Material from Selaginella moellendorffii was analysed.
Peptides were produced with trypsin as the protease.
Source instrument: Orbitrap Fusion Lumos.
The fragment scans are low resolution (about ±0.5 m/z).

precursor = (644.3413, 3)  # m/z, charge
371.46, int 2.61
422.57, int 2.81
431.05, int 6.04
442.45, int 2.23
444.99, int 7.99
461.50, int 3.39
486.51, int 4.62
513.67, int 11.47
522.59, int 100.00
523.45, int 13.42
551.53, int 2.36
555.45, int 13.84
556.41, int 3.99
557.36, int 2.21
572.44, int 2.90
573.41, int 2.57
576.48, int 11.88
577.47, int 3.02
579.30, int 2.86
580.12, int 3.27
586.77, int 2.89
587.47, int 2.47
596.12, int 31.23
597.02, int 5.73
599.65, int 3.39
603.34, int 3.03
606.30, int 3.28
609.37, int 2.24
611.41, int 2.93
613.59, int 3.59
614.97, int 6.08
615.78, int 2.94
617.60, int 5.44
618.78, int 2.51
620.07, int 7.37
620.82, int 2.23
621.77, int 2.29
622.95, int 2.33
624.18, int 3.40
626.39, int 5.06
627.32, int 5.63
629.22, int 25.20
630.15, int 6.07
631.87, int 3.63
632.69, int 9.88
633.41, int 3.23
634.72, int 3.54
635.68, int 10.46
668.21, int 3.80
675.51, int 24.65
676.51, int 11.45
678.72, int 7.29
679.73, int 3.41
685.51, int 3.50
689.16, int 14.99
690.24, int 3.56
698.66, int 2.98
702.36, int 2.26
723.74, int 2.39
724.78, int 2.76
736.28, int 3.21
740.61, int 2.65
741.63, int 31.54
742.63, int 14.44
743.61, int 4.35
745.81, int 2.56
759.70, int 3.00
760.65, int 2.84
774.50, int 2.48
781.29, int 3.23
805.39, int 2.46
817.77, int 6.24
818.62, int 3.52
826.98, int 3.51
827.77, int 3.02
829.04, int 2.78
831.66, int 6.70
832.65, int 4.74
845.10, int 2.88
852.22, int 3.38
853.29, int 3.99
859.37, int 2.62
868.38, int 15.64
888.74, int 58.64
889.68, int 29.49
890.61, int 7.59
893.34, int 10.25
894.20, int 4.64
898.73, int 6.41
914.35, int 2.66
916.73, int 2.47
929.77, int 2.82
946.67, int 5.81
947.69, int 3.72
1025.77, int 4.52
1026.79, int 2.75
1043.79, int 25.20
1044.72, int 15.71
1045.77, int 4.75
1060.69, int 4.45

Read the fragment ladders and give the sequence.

The precursor appears at m/z 644.3413 with charge 3+; its neutral mass is 1930.002 Da.

The y ions, taken from the C-terminus, build up from water plus a proton (19.018):
y? 461.50: +442.48 = an unassigned stretch
y? 576.48: +114.98 = D
y? 675.51: +99.03 = V
y? 774.50: +98.99 = V
y? 831.66: +57.16 = G
y? 946.67: +115.01 = D
y? 1043.79: +97.12 = P
How far from the last y ion to MH+? 887.22 = an unassigned stretch

b series (read from the N-terminus; start 1.007, a proton):
b? 371.46: +370.45 = an unassigned stretch
b? 442.45: +70.99 = A
b? 555.45: +113.00 = L/I
b? 741.63: +186.18 = W
b? 888.74: +147.11 = F

So far the sequence reads {370.45}ALWFPDGVVD{442.48}, with masses in place of the unread parts. L = Leu or Ile.

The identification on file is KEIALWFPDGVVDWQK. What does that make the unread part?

KEI weighs 370.222, for the gap of 370.45.
WQK weighs 442.233, for the gap of 442.48.
The peptide's calculated mass is 1929.999 Da.

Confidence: 0.99
Annotated peaks:
- y(9)²⁺, 522.59
- b(7), 888.74
- b(6), 741.63
- y(10)²⁺, 596.12
- b(7) M+1, 889.68
- b(11)²⁺, 629.22
- y(9), 1043.79
- y(5), 675.51
- y(9) M+1, 1044.72
- y(11)²⁺, 689.16
- b(6) M+1, 742.63
- b(5), 555.45
- y(4), 576.48
- y(9)-H2O²⁺, 513.67
- y(5) M+1, 676.51
- b(15)²⁺ or y(15)-H2O²⁺, 893.34
- y(7), 831.66
- y(8), 946.67
- b(5) M+1, 556.41
- y(8) M+1, 947.69
- y(3), 461.50
- y(4) M+1, 577.47
- b(3), 371.46
- y(6), 774.50
- b(4), 442.45